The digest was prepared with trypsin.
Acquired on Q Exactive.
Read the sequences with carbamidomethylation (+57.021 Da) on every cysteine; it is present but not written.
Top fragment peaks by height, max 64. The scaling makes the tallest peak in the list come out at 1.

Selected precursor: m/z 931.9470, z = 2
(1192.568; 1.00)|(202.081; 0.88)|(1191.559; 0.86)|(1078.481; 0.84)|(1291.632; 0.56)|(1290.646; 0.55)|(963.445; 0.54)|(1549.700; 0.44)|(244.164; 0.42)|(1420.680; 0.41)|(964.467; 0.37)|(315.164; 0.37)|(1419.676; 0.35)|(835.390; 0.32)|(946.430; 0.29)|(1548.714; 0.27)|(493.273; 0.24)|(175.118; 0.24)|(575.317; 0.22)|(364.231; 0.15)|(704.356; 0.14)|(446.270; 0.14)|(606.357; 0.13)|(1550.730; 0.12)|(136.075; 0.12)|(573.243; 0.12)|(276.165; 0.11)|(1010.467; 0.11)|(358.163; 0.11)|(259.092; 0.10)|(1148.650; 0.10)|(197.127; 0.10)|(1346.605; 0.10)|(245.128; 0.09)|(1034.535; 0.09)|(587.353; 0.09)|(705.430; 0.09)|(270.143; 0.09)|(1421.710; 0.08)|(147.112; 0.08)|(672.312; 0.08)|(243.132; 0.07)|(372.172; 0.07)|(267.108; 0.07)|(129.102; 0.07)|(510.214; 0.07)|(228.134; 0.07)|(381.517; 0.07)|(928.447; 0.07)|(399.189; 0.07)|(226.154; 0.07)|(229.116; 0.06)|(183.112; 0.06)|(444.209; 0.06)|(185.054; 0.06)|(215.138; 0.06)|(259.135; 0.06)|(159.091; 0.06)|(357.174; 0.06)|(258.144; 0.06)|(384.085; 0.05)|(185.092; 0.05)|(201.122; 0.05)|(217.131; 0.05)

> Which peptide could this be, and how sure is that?
* SNIEEVIDQMEEAVTR (prob. 99%)

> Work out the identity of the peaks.
y1 175.118
int VT-H2O 183.112
b2-NH3 185.054
int VT 201.122
b2 202.081
int IE-CO 215.138
int NI 228.134
int EV 229.116
int IE 243.132
int EE 259.092
y2-NH3 259.135
y2 276.165
b3 315.164
int NIE 357.174
int IEE 372.172
b4 444.209
y4 446.270
b5 573.243
y5 575.317
b6 672.312
y6 704.356
y7 835.390
y8-NH3 946.430
y8 963.445
b9-H2O 1010.467
y9 1078.481
y10 1191.559
y10 M+1 1192.568
y11 1290.646
y12 1419.676
y12 M+1 1420.680
y13 1548.714

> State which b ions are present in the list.
b2, b3, b4, b5 and b6.

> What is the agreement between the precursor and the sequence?
Using the theoretical m/z of 931.9437, one obtains an error of +3.6 ppm.

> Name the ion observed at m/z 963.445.
Peak at m/z 963.445, assigned y8: the last 8 residues (QMEEAVTR), charge 1+.

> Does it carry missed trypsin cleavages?
The peptide contains none.